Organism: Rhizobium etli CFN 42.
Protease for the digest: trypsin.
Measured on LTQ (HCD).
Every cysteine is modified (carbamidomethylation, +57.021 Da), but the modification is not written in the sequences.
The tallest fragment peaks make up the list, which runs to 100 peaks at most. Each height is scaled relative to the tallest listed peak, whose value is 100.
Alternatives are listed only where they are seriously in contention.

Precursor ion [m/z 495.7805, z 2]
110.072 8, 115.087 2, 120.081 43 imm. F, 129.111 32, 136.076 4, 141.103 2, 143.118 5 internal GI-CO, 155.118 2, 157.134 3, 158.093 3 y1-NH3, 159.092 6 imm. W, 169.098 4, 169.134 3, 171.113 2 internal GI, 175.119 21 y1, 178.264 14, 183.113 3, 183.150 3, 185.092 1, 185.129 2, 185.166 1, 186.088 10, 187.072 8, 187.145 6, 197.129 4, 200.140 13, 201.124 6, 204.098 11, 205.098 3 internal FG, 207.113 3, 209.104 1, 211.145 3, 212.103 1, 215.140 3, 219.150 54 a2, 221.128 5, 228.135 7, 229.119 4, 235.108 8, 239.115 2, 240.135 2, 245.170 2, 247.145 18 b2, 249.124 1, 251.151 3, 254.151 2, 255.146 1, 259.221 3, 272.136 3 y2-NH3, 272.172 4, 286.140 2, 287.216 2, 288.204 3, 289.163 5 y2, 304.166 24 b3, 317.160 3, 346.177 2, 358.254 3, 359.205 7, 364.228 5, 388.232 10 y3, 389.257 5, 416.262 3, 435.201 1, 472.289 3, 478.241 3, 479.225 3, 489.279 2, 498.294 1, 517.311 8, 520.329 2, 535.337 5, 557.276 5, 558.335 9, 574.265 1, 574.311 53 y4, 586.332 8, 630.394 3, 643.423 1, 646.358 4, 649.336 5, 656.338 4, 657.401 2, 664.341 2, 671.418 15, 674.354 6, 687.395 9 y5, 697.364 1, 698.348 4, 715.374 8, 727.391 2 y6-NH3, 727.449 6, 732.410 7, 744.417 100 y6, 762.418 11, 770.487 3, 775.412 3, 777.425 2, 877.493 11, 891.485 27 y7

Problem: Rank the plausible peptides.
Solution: VFGIWVNR
Confidence in the match: 99%
Lower-ranked matches: nothing close

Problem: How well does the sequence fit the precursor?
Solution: The theoretical m/z is 495.7796, which gives an error of +1.8 ppm.

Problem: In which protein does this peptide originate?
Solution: Hypothetical conserved protein (RHE_CH00553, Q2KCR5), residues 95 to 102.

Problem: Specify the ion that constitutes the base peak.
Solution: For m/z 744.417, the assignment is y6: the last 6 residues (GIWVNR), charge 1+.

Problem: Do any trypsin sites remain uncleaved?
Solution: None were missed.